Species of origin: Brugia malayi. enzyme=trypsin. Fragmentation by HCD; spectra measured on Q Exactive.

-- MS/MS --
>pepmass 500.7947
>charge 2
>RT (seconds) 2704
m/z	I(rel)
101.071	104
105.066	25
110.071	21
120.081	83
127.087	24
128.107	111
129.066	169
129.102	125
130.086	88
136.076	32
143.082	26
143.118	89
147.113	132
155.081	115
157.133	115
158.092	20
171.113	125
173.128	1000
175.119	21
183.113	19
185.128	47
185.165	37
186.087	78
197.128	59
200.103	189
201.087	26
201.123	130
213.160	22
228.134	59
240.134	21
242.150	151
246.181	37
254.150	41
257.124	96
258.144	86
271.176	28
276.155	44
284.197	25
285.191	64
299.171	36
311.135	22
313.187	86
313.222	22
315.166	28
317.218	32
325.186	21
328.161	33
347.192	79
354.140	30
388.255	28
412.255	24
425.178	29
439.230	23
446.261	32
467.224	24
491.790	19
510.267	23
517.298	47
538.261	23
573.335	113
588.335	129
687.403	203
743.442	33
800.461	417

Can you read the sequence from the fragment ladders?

Since the precursor at m/z 500.7947 has charge 2+, its neutral mass is 999.575 Da.

From a start of water plus a proton (19.018), the y ions read from the C-terminal end:
y1 147.113: +128.095 = K
y2 246.181: +99.068 = V
y3 317.218: +71.037 = A
y4 388.255: +71.037 = A
y6 573.335: +185.080 = a mass that would fit A + N, or G + Q
y8 743.442: +170.107 = a mass that would fit A + V, or G + L/I
y9 800.461: +57.019 = G
From the final y ion to the full peptide (MH+): 200.12 = a mass that would fit L/I + S, or T + V

b series, reading in from the N-terminus, initial value a proton (1.007):
b2 201.123: +200.116 = a mass that would fit L/I + S, or T + V
b3 258.144: +57.021 = G
b4 315.166: +57.022 = G

Given the precursor mass, the b ion at 315.166 and the y ion at 573.335 break bonds that are 113.09 apart: L/I

That gives <200.116>GGL<185.080>AAVK; these steps do not settle the rest. Each L may be isoleucine.

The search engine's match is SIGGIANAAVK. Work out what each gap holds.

200.116 Da is SI, whose residues add up to 200.116.
185.080 Da is AN, whose residues add up to 185.080.
Calculated mass 999.571 Da; observed 999.575 Da.

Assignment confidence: very strong
Ions assigned: y1 = 147.11, y2 = 246.18, y3 = 317.22, y4 = 388.26, y6 = 573.34, y8 = 743.44, y9 = 800.46, b2 = 201.12, b3 = 258.14, b4 = 315.17, y1-H2O = 129.10, y1-NH3 = 130.09, b2-H2O = 183.11, b3-H2O = 240.13, a2 = 173.13, p-H2O 2+ = 491.79, int(AA) = 143.08, int(IG-CO) = 143.12, int(IA-CO) = 157.13, int(AN-CO) = 158.09, int(IG) = 171.11, int(IA) = 185.13, int(AN) = 186.09, int(IGG) = 228.13, int(GIA) = 242.15, int(ANA) = 257.12, int(IAN) = 299.17, int(ANAA) = 328.16
Apparently also in the isolation window: GAAIVAAVAEK, 2+, precursor 500.30. Ions: b2 = 129.07, b3 = 200.10, y2 = 276.16, b4 = 313.19, y3 = 347.19, b5 = 412.26, y4 = 446.26, y5 = 517.30, y6 = 588.34, y7 = 687.40